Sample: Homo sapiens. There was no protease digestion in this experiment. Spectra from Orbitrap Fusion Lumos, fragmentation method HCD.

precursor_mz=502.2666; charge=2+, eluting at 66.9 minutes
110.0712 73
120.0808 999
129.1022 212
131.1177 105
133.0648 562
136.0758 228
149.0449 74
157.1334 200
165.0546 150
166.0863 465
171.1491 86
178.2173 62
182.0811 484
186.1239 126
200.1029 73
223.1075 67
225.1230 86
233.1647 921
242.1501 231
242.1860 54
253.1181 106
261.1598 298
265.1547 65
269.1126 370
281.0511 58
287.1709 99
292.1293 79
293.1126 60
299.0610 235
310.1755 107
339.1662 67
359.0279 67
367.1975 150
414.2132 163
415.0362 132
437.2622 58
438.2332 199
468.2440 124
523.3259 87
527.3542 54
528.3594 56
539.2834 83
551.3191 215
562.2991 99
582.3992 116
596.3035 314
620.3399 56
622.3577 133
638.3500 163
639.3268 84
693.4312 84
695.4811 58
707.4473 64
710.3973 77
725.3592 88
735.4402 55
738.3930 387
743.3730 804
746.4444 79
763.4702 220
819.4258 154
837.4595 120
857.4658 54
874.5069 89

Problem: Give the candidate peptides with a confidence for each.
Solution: FLFGATGKY 0.99

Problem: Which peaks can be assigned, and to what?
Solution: immonium F = 120.0808, immonium Y = 136.0758, y1 = 182.0811, internal-GK = 186.1239, a2 = 233.1647, b2 = 261.1598, internal-TGK = 287.1709, y2 = 310.1755, y3 = 367.1975, y4 = 468.2440, y5 = 539.2834, y6 = 596.3035, y7-H2O = 725.3592, y7 = 743.3730

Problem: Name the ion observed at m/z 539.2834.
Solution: That peak, m/z 539.2834, is y5: the last 5 residues (ATGKY), charge 1+.